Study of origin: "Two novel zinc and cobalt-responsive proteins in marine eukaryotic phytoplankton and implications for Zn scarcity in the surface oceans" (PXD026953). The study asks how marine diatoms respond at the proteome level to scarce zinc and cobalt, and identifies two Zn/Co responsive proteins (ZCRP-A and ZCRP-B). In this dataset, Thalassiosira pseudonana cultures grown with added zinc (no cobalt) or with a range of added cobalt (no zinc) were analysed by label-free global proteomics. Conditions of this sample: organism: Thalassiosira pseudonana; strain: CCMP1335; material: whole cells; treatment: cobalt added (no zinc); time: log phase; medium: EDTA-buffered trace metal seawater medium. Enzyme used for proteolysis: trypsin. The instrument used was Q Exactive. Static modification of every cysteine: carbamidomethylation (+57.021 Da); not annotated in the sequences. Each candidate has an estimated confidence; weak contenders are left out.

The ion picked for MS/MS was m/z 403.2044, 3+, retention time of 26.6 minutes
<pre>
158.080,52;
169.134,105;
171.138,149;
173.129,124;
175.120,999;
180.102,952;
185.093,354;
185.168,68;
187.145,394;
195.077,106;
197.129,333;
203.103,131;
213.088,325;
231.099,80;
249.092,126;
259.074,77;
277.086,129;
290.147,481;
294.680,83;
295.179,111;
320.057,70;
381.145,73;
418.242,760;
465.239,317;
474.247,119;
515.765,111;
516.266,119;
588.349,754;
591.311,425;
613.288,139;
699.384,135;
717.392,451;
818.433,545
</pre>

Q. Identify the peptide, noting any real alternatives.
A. LM[+15.9949]ETEGLKDR 99%

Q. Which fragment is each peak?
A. 175.120 y_1+ | 418.242 y_3+ | 588.349 y_5+ | 818.433 y_7+ | 290.147 y_2+ | 717.392 y_6+ | 197.129 b_2-CH4SO+ | 213.088 internal ET-H2O | 465.239 y_8-H2O++ | 613.288 b_6-CH4SO+ | 699.384 y_6-H2O+ | 203.103 internal ET-CO | 277.086 internal M[+15.9949]E | 249.092 internal M[+15.9949]E-CO | 474.247 y_8++ | 294.680 y_5++ | 231.099 internal ET | 259.074 internal M[+15.9949]E-H2O